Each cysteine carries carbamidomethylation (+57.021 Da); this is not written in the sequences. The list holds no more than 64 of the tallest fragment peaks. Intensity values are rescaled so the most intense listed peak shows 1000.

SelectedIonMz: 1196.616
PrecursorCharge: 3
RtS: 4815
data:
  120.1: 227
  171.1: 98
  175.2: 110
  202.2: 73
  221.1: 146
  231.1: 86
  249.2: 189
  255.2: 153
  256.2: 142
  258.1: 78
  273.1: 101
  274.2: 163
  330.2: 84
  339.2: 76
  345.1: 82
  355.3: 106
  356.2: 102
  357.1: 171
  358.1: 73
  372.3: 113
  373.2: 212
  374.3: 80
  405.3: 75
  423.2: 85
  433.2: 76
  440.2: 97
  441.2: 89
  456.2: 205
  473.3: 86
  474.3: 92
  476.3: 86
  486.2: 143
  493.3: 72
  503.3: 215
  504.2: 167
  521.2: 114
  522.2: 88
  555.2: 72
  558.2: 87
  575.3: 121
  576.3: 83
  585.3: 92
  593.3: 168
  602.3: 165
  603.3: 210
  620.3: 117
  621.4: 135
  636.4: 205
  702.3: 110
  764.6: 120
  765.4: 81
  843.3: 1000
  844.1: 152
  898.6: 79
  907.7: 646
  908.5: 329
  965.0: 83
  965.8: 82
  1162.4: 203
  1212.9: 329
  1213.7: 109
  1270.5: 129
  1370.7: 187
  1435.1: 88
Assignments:
843.3 → y15^2
907.7 → y16^2
1212.9 → y22^2
120.1 → imm. F
503.3 → b5-H2O
603.3 → b6-NH3
636.4 → y6
249.2 → b2
1370.7 → y25^2
602.3 → b6-H2O
255.2 → y2-NH3
221.1 → a2
1270.5 → y23^2
620.3 → b6
521.2 → b5
175.2 → y1
702.3 → b7-NH3
440.2 → y4
1435.1 → y26^2
231.1 → b2-H2O
423.2 → y4-NH3
345.1 → b3-H2O
433.2 → b4-NH3
493.3 → a5
Plausible peptides:
1) FTNSAVVETVDTPVVVDEPRPVENVEQ[Deamidated]PVPAPR	20%
2) FTNSAVVETVDTPVVVDEPRPVEN[Deamidated]VEQPVPAPR	20%
Precursor neutral mass: 3586.826 Da

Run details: The biological source of the sample is Salmonella phage SPN3US. Recorded for this sample: material: cells; medium: M9CA medium with glucose. Cleavage enzyme: trypsin. Run on Orbitrap Fusion Lumos. The fragment scans are low resolution (about ±0.5 m/z).